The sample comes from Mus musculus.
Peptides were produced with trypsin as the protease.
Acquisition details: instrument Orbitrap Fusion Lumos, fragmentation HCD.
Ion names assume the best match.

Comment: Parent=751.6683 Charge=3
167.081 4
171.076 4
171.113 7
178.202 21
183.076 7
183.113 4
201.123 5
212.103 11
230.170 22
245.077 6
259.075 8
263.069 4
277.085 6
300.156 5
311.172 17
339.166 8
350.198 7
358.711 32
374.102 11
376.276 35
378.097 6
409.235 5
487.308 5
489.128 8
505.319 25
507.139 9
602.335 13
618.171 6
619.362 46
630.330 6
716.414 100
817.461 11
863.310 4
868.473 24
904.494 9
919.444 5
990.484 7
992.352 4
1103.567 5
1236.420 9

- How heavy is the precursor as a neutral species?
  The m/z less the proton mass (1.00728), all multiplied by 3, is 2251.983 Da.

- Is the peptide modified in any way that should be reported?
  Yes. Present: oxidation on M6 and a TMT 6/10/11-plex tag on K18.

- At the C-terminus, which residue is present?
  Lysine (K)

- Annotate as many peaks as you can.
  376.276 = y1 +K[+229.1629]; 505.319 = y2 +E; 619.362 = y3 +N; 716.414 = y4 +P; 358.711 = y4²⁺; 817.461 = y5 +T; 409.235 = y5²⁺; 904.494 = y6 +S; 863.310 = b8; 992.352 = b9 +E; 1236.420 = b11 +ED; 487.308 = y2-H2O; 602.335 = y3-NH3; 350.198 = y4-NH3²⁺; 183.076 = b2-H2O; 339.166 = b4-H2O; 183.113 = LS-H2O internal; 201.123 = LS internal; 212.103 = PN internal; 245.077 = DE internal; 259.075 = EM[+15.9949]-H2O internal; 263.069 = M[+15.9949]D internal; 277.085 = EM[+15.9949] internal; 378.097 = M[+15.9949]DD internal; 507.139 = EM[+15.9949]DD internal; 230.170 = intact tag

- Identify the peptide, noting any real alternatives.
  EAGVEM[+15.9949]DDEEDLSTPNEK[+229.1629], 99%

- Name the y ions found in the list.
  y1, y2, y3, y4, y5 and y6.

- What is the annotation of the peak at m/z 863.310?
  Ion b8 is the peak at m/z 863.310: the first 8 residues (EAGVEMDD), charge 1+.

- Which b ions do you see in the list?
  b8, b9 and b11.